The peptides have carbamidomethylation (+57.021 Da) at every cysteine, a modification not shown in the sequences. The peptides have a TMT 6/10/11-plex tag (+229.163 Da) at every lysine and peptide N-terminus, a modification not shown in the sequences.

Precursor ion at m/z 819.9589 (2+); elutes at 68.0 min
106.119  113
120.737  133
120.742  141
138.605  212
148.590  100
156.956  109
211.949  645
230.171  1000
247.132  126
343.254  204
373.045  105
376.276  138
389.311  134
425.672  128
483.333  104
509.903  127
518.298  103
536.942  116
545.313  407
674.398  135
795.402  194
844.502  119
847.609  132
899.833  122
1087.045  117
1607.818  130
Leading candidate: LSDYSIGPNSK (confidence 0.99)
Formula: C67[13C]8H121N15[15N]2O23
Calculated monoisotopic mass: 1637.9030 Da
Precursor error: +0.1 ppm
Protein: Ubiquitin-like protein 4A (UBL4A, P11441)
Location: 56-66
Protein's organism: Homo sapiens
Measured neutral mass: 1637.903 Da
Explained peaks:
mz,ion
376.276,y1
674.398,y4
844.502,y6
343.254,b1
545.313,b3
795.402,b5
230.171,whole tag

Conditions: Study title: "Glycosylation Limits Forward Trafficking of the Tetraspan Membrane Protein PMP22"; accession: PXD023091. The sample is from Homo sapiens. Conditions of this sample: strain: HEK293; material: cell lysate; treatment: anti-myc co-immunoprecipitation (PMP22 bait); extract: anti-myc immunoprecipitate; method: TMT 6-plex, MudPIT LC-MS/MS. Proteolysis was carried out with trypsin. Fragmentation = HCD.